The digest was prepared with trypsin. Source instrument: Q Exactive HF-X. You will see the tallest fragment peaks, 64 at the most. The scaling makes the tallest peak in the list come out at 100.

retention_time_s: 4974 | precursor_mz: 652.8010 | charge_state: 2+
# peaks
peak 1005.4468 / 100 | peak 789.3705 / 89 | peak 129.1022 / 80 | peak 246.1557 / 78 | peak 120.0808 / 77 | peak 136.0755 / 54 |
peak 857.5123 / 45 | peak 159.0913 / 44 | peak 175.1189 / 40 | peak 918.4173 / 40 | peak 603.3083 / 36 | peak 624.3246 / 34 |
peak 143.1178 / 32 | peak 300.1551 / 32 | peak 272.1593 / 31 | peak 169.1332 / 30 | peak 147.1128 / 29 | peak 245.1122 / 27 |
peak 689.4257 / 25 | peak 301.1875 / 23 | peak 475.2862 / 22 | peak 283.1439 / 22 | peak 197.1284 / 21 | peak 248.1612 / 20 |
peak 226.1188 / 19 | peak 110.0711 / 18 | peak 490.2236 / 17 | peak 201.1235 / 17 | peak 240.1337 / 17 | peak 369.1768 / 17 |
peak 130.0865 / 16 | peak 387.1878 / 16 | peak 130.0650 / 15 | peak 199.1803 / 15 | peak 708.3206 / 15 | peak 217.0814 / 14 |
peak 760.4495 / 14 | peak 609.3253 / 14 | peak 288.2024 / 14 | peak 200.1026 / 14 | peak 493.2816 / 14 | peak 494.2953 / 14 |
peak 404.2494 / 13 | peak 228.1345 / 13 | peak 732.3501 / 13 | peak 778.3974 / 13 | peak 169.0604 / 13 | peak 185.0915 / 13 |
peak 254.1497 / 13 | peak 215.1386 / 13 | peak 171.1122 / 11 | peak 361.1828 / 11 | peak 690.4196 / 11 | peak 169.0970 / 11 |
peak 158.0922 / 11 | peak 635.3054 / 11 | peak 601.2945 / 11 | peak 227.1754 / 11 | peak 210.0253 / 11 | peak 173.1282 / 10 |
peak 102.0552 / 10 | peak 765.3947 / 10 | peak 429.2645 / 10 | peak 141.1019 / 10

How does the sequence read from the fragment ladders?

For precursor m/z 652.8010 and charge 2+: neutral mass 1303.587 Da.

From a start of water plus a proton (19.018), the y ions read from the C-terminal end:
y1 175.1189: +156.1011 = R
y2 246.1557: +71.0368 = A
y3 361.1828: +115.0271 = D
y4 490.2236: +129.0408 = E
y5 603.3083: +113.0847 = L/I
y6 732.3501: +129.0418 = E
y7 789.3705: +57.0204 = G
y8 918.4173: +129.0468 = E
y9 1005.4468: +87.0295 = S
Going from the last y ion to the whole peptide (MH+): 299.15 = a gap, perhaps L/I + W

b ladder, starting at 1.007 for a proton, read from the N-terminus:
b? 300.1551: +299.1478 = a gap, perhaps L/I + W
b? 387.1878: +87.0327 = S

From these steps alone: [299.1478 Da]SEGELEDAR. Each L may be isoleucine.

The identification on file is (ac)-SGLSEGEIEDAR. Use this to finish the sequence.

The gap of 299.1478 is (ac)-SGL, calculated 299.148.
Calculated mass 1303.589 Da; observed 1303.587 Da.

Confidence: firm, 99%
Assigned peaks:
- 102.06: a1
- 158.09: y1-NH3
- 169.06: b2-H2O
- 175.12: y1
- 246.16: y2
- 272.16: a3
- 300.16: b3
- 361.18: y3
- 369.18: b4-H2O
- 387.19: b4
- 490.22: y4
- 603.31: y5
- 732.35: y6
- 789.37: y7
- 918.42: y8
- 1005.45: y9